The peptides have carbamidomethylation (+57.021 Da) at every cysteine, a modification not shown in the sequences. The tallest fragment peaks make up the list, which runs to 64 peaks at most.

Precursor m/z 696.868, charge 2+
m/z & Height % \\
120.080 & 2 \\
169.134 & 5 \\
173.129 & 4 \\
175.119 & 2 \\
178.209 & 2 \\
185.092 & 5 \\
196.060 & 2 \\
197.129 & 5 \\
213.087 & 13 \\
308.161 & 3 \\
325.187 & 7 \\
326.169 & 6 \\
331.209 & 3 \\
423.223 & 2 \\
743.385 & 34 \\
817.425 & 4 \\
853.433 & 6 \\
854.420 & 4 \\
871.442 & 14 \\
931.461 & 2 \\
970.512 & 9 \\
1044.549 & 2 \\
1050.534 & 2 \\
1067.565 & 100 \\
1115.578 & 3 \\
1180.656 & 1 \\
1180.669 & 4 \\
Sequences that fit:
#1 DPLPVQPWEGVR, 0.99
Theoretical neutral mass: 1391.7197 Da
Bond coverage: 7 of 11
Source protein: Carboxylic ester hydrolase (LOC113495333, A0A7E5VNR7)
Protein positions: 74-85
Species: Trichoplusia ni
Order taken from the database: D1-P2, P7-E9, G10-V11
Peak annotations: 169.134 internal PV-CO | 175.119 y1 | 185.092 a2 | 197.129 internal PV | 213.087 b2 | 308.161 b3-H2O | 325.187 internal PVQ | 326.169 b3 | 331.209 y3 | 423.223 b4 | 743.385 y6 | 853.433 y7-H2O | 854.420 y7-NH3 | 871.442 y7 | 970.512 y8 | 1050.534 y9-NH3 | 1067.565 y9 | 1180.656 y10

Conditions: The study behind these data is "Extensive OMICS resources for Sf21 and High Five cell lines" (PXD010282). Organisms in this study: Spodoptera frugiperda and Trichoplusia ni. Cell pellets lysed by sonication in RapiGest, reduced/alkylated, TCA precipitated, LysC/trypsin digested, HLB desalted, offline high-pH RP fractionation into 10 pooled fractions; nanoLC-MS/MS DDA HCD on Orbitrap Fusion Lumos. Sample details: strain: High Five; material: cells; extract: tryptic peptides, high pH reversed-phase prefractionated; method: MaxQuant Andromeda peak list, HCD FTMS. Digested with trypsin. Charge deconvolution was applied to those fragments whose charge was readable.